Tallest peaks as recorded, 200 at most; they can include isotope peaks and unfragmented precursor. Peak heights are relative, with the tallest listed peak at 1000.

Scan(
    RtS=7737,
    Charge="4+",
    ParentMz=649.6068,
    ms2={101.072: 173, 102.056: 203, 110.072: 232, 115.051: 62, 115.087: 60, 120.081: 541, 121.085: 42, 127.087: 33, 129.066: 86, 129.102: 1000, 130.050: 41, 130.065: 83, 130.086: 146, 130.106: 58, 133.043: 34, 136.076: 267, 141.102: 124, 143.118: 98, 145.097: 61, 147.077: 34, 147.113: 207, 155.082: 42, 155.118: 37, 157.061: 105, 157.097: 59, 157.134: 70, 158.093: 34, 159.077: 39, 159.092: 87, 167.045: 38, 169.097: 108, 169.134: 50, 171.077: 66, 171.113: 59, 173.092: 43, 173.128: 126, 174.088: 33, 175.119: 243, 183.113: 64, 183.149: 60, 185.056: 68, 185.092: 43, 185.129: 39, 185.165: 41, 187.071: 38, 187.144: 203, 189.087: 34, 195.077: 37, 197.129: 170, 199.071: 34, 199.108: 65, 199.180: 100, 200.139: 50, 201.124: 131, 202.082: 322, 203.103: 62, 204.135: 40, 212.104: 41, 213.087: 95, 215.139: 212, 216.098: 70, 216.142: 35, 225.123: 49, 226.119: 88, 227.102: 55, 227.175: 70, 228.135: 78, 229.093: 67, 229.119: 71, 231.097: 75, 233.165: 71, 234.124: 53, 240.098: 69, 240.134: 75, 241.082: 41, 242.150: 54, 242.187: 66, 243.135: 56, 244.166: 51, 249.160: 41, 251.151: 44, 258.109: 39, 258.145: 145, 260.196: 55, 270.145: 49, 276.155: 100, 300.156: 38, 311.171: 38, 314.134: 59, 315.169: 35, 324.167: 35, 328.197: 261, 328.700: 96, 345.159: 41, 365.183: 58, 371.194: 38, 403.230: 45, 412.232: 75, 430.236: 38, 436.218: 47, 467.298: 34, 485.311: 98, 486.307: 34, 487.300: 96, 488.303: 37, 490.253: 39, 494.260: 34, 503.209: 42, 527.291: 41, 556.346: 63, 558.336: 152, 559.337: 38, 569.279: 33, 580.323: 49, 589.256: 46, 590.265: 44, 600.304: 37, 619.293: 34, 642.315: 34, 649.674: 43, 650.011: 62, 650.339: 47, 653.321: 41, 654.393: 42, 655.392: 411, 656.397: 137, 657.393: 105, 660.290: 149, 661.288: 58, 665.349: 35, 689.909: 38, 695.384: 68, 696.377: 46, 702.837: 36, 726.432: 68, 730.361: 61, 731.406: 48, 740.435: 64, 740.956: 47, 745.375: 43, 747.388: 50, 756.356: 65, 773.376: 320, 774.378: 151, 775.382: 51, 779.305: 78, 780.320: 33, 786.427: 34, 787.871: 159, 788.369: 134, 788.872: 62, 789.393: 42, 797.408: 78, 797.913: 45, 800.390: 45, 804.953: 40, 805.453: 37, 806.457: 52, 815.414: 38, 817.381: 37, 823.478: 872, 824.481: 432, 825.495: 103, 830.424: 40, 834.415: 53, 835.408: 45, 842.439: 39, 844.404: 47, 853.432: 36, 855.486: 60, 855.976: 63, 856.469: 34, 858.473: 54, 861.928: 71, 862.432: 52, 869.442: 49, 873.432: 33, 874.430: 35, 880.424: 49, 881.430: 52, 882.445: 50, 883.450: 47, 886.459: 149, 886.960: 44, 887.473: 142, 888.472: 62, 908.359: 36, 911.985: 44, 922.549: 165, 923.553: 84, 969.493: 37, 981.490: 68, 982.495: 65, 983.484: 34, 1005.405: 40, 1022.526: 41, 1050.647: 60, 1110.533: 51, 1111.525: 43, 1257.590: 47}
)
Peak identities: 147.113 y1 +K, 244.166 y2 +P, 487.300 y4 +SR, 558.336 y5 +A, 655.392 y6 +P, 328.197 y6^2, 726.432 y7 +A, 823.478 y8 +P, 922.549 y9 +V, 1050.647 y10 +K, 654.393 y13^2 +GSL, 689.909 y14^2 +A, 740.435 y15^2 +T, 804.953 y16^2 +E, 855.486 y17^2 +T, 589.256 b4, 660.290 b5 +A, 773.376 b6 +L, 886.459 b7 +I, 494.260 b8^2 +T, 129.102 y1-H2O, 130.086 y1-NH3, 806.457 y8-NH3, 226.119 b2-NH3, 756.356 b6-NH3, 869.442 b7-NH3, 969.493 b8-H2O, 600.304 b10-H2O^2, 216.098 int. AGS, 240.134 int. APA, 258.145 int. GSL, 345.159 int. C(cam)AL, 412.232 int. PASR, 580.323 int. PAPASR, 102.056 imm E, 133.043 imm C(cam), 159.092 imm W, 328.700 y6^2 isotope, 488.303 y4 isotope, 559.337 y5 isotope, 656.397 y6 isotope, 661.288 b5 isotope, 774.378 b6 isotope, 775.382 b6 2nd isotope, 805.453 y16^2 isotope, 824.481 y8 isotope, 923.553 y9 isotope
Best match: KNWC(cam)ALITETAGSLKVPAPASRPK [99%]
Modifications: carbamidomethylation on C4
Chemical formula: C115H191N33O33S
Intensity explained: 39%
Residues the ladder does not order: K1-C4, G12-L14, S21-R22

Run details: The biological source of the sample is Homo sapiens. Experimental condition: material: peripheral blood mononuclear cells; treatment: untreated control; extract: cytoplasmic proteins; method: LC-MS/MS, Q Exactive. Digested with trypsin. Dissociation method: HCD.